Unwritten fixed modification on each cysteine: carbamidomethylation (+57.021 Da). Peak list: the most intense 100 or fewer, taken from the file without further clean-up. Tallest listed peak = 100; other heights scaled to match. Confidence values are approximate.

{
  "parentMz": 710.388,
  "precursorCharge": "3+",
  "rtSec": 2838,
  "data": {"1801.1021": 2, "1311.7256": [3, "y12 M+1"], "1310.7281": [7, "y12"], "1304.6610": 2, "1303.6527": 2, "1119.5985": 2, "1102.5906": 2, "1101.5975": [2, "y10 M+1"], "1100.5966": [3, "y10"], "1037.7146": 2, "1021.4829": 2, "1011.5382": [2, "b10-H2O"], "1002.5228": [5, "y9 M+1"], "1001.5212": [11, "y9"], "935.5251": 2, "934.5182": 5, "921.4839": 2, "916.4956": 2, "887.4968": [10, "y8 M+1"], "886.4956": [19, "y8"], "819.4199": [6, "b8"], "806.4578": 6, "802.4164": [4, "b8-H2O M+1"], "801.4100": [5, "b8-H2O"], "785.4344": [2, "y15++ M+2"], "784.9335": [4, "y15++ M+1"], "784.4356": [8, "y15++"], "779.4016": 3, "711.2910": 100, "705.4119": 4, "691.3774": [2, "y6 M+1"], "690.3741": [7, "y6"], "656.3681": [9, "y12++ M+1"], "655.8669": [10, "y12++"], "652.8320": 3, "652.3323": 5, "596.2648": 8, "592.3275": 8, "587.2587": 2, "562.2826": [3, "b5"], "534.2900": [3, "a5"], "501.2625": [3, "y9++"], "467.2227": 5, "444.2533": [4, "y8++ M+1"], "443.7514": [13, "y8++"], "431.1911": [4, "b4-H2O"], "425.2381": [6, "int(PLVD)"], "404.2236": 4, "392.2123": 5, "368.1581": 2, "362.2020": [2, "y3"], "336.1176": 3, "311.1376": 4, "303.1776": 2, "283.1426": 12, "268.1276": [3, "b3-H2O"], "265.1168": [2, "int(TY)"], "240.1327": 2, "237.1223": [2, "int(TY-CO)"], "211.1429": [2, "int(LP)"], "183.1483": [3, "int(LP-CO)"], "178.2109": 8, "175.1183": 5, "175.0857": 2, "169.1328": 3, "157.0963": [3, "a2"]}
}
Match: SPTYIGSLPLVDPVAEKTNK
Chance of being right: 90%
PTMs: none
Calculated mass: 2128.1416 Da
Cleavages seen: 7 of 19
Taxon: Mycolicibacterium smegmatis
Order not fixed by the main ion series: S1-I5, G6-L8, P9-L10, P13-V14, A15-K17, T18-K20

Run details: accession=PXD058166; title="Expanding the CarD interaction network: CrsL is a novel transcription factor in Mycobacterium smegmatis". The sample derives from Mycolicibacterium smegmatis. Digest: trypsin. Mass spectrometer Orbitrap Fusion Lumos, fragmentation HCD.